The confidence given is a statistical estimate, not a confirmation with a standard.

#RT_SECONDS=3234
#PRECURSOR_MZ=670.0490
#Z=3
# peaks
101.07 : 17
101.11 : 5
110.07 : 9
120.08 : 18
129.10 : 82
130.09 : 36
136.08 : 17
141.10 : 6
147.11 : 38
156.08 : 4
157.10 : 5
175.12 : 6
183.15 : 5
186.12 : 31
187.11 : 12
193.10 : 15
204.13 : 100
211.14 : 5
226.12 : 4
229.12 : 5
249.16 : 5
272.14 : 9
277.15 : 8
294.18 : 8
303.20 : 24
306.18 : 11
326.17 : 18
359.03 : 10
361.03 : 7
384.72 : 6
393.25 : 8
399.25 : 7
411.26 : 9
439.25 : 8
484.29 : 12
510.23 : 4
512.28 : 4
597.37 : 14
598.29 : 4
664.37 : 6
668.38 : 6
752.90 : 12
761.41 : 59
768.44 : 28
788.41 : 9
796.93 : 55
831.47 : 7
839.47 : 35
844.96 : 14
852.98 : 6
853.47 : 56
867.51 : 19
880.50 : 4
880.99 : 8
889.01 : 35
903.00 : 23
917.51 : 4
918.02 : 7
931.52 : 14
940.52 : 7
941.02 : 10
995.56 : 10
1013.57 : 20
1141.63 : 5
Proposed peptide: RDVLLNGVQPSRADALVGK
Posterior probability: 0.99
Molecular formula: C86H150N28O27
Monoisotopic mass: 2007.1225 Da
Precursor mass error: +1.3 ppm
Matched intensity: 71%
Species: Equus caballus
Observed mass: 2007.125 Da
Order taken from the database: R1-D2, V3-L4, N6-G7, P10-R12, A13-D14
Fragment matches: {"101.07": "immonium Q", "101.11": "immonium K", "129.10": "y1-H2O", "130.09": "y1-NH3", "147.11": "y1", "157.10": "internal GV", "186.12": "y2-H2O", "187.11": "y2-NH3", "204.13": "y2", "226.12": "internal QP", "272.14": "b2", "303.20": "y3", "384.72": "b7++", "484.29": "b4", "597.37": "b5", "598.29": "internal PSRADA", "664.37": "precursor-NH3+++", "668.38": "b12++", "752.90": "b14-NH3++", "761.41": "b14++", "768.44": "b7", "788.41": "b15-NH3++", "796.93": "b15++", "844.96": "b16-NH3++", "853.47": "b16++", "867.51": "b8", "903.00": "b17++", "917.51": "y18-H2O++", "918.02": "y18-H2O++ M+1", "931.52": "b18++", "995.56": "b9", "1013.57": "y10", "1141.63": "y11"}

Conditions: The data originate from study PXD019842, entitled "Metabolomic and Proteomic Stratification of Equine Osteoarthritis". organism=Equus caballus. Sample details: material: synovial fluid; extract: ProteoMiner depleted. Proteins were digested with trypsin. What were the spectra measured on? Q Exactive.